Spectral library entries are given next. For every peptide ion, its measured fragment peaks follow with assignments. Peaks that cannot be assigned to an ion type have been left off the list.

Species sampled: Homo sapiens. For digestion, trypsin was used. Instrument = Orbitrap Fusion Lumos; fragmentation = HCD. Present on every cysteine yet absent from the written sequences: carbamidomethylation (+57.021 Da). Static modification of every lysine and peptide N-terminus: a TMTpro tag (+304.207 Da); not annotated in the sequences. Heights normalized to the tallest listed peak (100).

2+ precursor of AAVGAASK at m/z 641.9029
305.214	36	intact tag
348.257	9	a1
376.252	36	b1
419.293	4	a2
447.289	39	b2
451.320	55	y1
518.363	17	a3
538.352	21	y2
546.358	85	b3
603.380	13	b4
609.390	20	y3
632.897	12	prec-H2O^2
633.390	19	prec-NH3^2
646.422	4	a5
674.417	25	b5
680.427	10	y4
737.448	100	y5
745.454	24	b6
804.489	5	a7
814.474	4	b7-H2O
832.485	27	b7
836.517	23	y6
907.554	33	y7
Estimated probability: 99%

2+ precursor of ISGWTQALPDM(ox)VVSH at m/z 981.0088
110.071	23	imm H
156.077	62	y1
225.098	21	y2-H2O
243.109	70	y2
305.214	15	intact tag
342.177	30	y3
360.122	37	internal PDM(ox)
390.304	13	a1
418.299	40	b1
441.246	5	y4
459.190	24	internal PDM(ox)V
505.332	7	b2
524.283	8	y5-CH4SO
558.259	11	internal PDM(ox)VV
562.352	15	b3
588.280	6	y5
720.435	11	a4
736.362	28	y7-CH4SO
748.431	30	b4
800.359	17	y7
849.479	16	b5
959.526	5	b6-H2O
960.516	4	b6-NH3
977.538	32	b6
1020.579	5	a7
1048.574	73	b7
1049.577	75	b7 iso1
1133.663	5	a8
1161.657	88	b8
1162.661	100	b8 iso1
1373.737	8	b10
1374.741	13	b10 iso1
1520.781	4	b11
Estimated probability: 99%

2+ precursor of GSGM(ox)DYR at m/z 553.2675
136.076	6	imm Y
158.092	4	y1-NH3
175.119	13	y1
305.214	3	intact tag
321.155	8	y2-NH3
338.182	100	y2
436.183	1	y3-NH3
653.324	3	b4
768.352	46	b5
Estimated probability: 95%

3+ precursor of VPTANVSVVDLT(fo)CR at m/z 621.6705
175.119	8	y1
305.215	5	intact tag
318.123	6	y2-NH3
376.289	11	a1
384.188	8	internal PTAN
404.284	100	b1
446.182	4	y3-H2O
464.193	5	y3
577.277	30	y4
584.374	18	b3-H2O
602.384	31	b3
655.409	4	b4-H2O
673.421	38	b4
692.304	34	y5
787.464	56	b5
791.372	55	y6
886.535	3	b6
890.441	19	y7
955.554	8	b7-H2O
977.473	55	y8
1076.542	6	y9
Estimated probability: 90%